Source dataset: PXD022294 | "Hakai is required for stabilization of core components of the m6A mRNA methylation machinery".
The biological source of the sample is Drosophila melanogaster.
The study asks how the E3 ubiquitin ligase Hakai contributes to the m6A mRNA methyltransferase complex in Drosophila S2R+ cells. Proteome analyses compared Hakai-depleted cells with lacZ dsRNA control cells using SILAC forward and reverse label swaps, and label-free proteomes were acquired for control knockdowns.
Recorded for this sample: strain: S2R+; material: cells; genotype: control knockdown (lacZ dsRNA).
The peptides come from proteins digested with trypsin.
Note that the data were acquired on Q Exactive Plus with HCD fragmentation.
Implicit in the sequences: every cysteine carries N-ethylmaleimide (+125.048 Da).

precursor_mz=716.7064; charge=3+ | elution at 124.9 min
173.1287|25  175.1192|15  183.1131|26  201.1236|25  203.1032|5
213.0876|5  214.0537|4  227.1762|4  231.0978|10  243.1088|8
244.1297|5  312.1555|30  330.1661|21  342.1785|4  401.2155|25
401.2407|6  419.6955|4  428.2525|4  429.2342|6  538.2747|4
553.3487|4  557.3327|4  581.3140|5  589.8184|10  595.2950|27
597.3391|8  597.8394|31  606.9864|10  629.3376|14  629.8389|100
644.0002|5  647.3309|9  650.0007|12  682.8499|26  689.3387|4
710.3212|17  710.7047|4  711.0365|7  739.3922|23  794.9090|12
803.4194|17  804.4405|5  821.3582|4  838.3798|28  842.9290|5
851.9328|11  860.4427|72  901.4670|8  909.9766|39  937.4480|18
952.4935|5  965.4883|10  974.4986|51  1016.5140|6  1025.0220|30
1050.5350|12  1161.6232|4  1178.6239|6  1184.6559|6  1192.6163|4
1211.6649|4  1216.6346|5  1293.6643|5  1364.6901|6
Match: VTEVNQLADKLVQDGHPER - 0.99
Modified residues: none | Calculated monoisotopic mass: 2147.0971 Da | Share of listed intensity explained: 77% | From protein: Spectrin alpha chain (alpha-Spec, P13395) | Protein positions: 208-226 | Order not shown by the fragments: P17-E18
Marked peaks:
mz,ion
175.12,y1
401.22,y3
538.27,y4
595.30,y5
710.32,y6
838.38,y7
419.70,y7++
937.45,y8
1050.54,y9
1178.62,y10
589.82,y10++
1293.66,y11
647.33,y11++
1364.69,y12
682.85,y12++
739.39,y13++
803.42,y14++
860.44,y15++
909.98,y16++
606.99,y16+++
974.50,y17++
650.00,y17+++
1025.02,y18++
201.12,b2
330.17,b3
429.23,b4
1211.66,b11
821.36,y7-NH3
794.91,y14-NH3++
851.93,y15-NH3++
901.47,y16-NH3++
965.49,y17-H2O++
1016.51,y18-NH3++
183.11,b2-H2O
312.16,b3-H2O
173.13,a2
401.24,a4
710.70,p-H2O+++
711.04,p-NH3+++
203.10,int. TE-CO
213.09,int. TE-H2O
231.10,int. TE
243.11,int. NQ
244.13,int. DK
342.18,int. VNQ
428.25,int. LADK